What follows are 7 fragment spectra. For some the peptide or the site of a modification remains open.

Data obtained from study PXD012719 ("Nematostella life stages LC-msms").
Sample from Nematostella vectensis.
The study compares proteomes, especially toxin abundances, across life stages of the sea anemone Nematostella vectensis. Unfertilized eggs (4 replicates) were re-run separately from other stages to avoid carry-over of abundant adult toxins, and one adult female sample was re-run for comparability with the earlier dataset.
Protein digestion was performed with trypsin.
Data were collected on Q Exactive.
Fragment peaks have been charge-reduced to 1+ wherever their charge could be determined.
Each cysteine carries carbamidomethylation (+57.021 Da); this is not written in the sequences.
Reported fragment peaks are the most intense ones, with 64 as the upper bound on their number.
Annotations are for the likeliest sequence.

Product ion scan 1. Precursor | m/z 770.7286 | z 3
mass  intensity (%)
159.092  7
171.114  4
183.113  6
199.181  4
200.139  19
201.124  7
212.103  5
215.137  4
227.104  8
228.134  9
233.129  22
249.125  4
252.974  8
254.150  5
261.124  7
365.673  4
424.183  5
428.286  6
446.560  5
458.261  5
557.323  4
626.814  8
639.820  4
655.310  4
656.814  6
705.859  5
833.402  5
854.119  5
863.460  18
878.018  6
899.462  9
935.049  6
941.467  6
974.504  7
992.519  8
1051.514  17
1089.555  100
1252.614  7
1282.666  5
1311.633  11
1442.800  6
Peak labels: 1089.56 y10; 233.13 internal YP-CO; 200.14 a2; 863.46 y8; 228.13 b2; 227.10 internal PE; 626.81 y11++; 201.12 y2-NH3; 261.12 internal YP; 1252.61 y11; 941.47 b9-H2O; 215.14 internal LT; 171.11 internal LG
Proposed peptide: NIESLGLTMVYPEGFLEAQAK (0.90)
PTMs: none
Error: +1.1 ppm
Intensity explained: 56%
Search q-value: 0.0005

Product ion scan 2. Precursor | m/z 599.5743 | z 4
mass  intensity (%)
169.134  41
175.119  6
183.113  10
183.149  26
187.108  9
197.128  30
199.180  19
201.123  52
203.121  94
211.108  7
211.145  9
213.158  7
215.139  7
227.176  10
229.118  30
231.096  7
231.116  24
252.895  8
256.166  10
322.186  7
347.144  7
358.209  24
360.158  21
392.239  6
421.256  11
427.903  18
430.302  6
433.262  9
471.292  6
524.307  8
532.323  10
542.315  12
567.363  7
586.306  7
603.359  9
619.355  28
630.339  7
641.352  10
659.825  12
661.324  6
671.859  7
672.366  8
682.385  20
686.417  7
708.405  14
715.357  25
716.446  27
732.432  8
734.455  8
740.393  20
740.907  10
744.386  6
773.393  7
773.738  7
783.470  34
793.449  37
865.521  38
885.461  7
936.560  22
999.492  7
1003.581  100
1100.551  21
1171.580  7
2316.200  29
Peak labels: 716.45 b7-H2O; 715.36 y12-H2O++; 1100.55 y9; 682.39 y5; 659.83 y11++; 421.26 b4; 603.36 b6-H2O; 734.46 b7; 1171.58 y10; 999.49 y8; 586.31 y10++
Proposed peptide: VAHIVTILTEFATGMEPFYKK (0.90)
PTMs: none
Error: +1.0 ppm
Intensity explained: 14%
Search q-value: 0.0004

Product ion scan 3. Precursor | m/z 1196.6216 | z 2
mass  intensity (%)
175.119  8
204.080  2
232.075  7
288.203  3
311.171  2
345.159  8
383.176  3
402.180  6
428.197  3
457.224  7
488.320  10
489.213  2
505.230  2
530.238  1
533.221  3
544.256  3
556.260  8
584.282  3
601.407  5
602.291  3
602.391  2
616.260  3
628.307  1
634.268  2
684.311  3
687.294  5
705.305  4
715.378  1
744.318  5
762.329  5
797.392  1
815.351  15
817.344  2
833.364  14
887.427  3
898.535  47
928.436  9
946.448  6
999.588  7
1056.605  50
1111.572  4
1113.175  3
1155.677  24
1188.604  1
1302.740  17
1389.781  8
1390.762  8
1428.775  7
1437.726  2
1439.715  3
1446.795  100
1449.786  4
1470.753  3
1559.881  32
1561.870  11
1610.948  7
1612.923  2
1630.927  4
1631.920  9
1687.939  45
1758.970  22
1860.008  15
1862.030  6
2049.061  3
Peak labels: 1446.80 y14; 1056.61 y10; 898.54 y8; 1687.94 y17; 1559.88 y15; 1155.68 y11; 1758.97 y18; 1302.74 y12; 1860.01 y19; 815.35 b9-H2O; 833.36 b9; 488.32 y4; 928.44 b10-H2O; 175.12 y1; 345.16 b3; 1389.78 y13; 999.59 y9; 1428.78 y14-H2O; 232.08 b2; 402.18 b4; 946.45 b10; 687.29 b7-H2O; 744.32 b8-H2O; 601.41 y5; 762.33 b8; 1630.93 y16; 705.31 b7; 533.22 b5; 616.26 b6-H2O; 288.20 y2; 204.08 a2; 634.27 b6; 505.23 a5
Proposed peptide: CALGMTAGAIGSFVGTPAEISLIR (0.99)
PTMs: only the fixed ones
Error: -0.2 ppm
Intensity explained: 81%
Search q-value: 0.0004

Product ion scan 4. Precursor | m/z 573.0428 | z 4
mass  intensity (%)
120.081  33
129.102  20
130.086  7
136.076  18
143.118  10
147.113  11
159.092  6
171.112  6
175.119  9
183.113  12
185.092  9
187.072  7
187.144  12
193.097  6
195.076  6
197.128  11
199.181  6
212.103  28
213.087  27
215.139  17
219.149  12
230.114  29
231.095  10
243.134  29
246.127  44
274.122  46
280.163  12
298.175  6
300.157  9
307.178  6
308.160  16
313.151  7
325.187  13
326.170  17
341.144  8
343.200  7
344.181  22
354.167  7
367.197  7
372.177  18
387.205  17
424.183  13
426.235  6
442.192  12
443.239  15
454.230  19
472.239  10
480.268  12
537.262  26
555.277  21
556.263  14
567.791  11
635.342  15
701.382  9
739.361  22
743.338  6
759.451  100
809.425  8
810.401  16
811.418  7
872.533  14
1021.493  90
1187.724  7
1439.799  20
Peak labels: 1021.49 y9; 120.08 imm. F; 243.13 b2; 344.18 a3; 129.10 y1-H2O; 372.18 b3; 215.14 a2; 326.17 internal LPD; 567.79 y10++; 147.11 y1; 300.16 internal LEG; 130.09 y1-NH3; 354.17 b3-H2O; 743.34 b6
Proposed peptide: IEELEELEGILPDGENSFKK (0.90)
PTMs: none
Error: -0.1 ppm
Intensity explained: 28%
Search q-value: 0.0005

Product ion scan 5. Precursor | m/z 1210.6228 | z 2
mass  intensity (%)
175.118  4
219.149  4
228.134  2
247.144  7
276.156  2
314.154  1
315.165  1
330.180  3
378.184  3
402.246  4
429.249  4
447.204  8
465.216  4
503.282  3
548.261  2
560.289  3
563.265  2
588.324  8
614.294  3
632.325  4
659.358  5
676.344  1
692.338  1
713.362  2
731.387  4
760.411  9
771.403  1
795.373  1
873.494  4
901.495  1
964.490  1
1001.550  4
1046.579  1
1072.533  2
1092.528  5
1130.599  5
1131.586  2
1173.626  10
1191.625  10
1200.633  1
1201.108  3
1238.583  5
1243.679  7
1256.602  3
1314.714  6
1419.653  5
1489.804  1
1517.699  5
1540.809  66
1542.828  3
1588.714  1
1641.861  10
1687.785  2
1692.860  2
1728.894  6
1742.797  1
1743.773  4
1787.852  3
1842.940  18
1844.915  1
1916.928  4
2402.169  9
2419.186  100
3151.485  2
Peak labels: 1540.81 y13; 1842.94 y16; 1641.86 y14; 760.41 y6; 588.32 y4; 447.20 b4-H2O; 1243.68 y10; 247.14 b2; 1728.89 y15; 1314.71 y11; 659.36 y5; 1130.60 y9; 1001.55 y8; 873.49 y7; 465.22 b4; 219.15 a2; 402.25 y3; 175.12 y1; 560.29 b5-H2O; 378.18 b3; 228.13 internal IN; 692.34 b6; 315.17 internal SIN
Proposed peptide: FVMSINSTPEALEQLTAWNLR (0.99)
PTMs: none
Error: +4.3 ppm
Intensity explained: 46%
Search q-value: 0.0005

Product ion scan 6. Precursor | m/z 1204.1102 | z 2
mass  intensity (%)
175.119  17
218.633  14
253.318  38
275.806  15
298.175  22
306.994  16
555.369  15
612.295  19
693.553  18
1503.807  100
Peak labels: 1503.81 y13; 298.18 b3; 612.30 b6; 175.12 y1
Proposed peptide: [+42.0106]-AALGQEEYPSLATLLQDVYQR (0.60); or none of these (0.40)

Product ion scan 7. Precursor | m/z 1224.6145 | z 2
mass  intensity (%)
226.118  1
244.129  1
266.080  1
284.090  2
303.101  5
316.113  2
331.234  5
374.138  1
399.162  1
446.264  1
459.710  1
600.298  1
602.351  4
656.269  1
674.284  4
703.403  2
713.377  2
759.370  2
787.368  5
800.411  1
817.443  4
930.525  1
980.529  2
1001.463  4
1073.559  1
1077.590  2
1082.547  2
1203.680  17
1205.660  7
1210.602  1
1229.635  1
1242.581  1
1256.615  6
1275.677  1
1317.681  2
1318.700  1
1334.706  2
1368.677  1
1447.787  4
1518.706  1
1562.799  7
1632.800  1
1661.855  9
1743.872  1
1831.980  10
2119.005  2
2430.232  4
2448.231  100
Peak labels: 2448.23 precursor; 1831.98 y17; 1661.86 y15; 1562.80 y14; 787.37 b7; 303.10 b2; 331.23 y3; 817.44 y8; 602.35 y6; 1447.79 y13; 674.28 b6; 1001.46 b9; 980.53 y18++; 1317.68 y12-NH3; 703.40 y7; 316.11 internal EAD; 759.37 a7; 1077.59 y10; 1334.71 y12; 446.26 y4; 1073.56 y20++; 930.53 y9; 656.27 b6-H2O; 1242.58 b11; 1518.71 b13; 374.14 b3; 800.41 y8-NH3
Proposed peptide: [+42.0106]-MEADKGIVDLQEFLNTGVDIAK (0.99)
PTMs: acetylation on the N-terminus
Error: -4.5 ppm
Intensity explained: 76%
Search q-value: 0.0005